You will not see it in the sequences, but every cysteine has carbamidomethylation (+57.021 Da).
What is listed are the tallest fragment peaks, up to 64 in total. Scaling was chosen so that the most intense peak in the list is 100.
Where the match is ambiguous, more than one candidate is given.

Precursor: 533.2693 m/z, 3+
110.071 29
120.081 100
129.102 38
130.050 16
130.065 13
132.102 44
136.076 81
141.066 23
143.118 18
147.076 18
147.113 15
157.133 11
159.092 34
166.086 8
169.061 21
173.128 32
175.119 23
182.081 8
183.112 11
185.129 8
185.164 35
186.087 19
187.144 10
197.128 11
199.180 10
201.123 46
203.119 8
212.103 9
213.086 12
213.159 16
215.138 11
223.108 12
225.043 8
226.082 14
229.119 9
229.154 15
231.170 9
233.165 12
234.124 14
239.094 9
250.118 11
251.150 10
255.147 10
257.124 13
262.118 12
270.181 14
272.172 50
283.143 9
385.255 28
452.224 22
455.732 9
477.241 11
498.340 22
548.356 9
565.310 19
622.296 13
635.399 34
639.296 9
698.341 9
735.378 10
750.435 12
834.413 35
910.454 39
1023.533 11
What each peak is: 175.119 [y1] | 272.172 [y2] | 385.255 [y3] | 498.340 [y4] | 635.399 [y5] | 910.454 [y7] | 455.732 [y7 2+] | 1023.533 [y8] | 186.087 [b2] | 255.147 [y2-NH3] | 698.341 [y11-NH3 2+] | 169.061 [b2-NH3] | 110.071 [Imm-H] | 120.081 [Imm-F]
Peptide matches:
1) ANQNFICDHLLPR - 99%
Error: +1.9 ppm
Bonds covered: 8 of 12
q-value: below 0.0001
Protein match: Ryanodine receptor 3 isoform X1 (ryr3, A0A8M3ALN1)
Protein positions: 617-629
Observed mass: 1596.786 Da
Order not shown by the fragments: A1-N2, Q3-F5, C7-D8

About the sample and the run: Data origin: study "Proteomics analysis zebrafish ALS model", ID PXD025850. The sample was taken from Danio rerio. The sample: material: whole larvae; time: 6 days post fertilization. The digestion used trypsin. These spectra were measured on Q Exactive.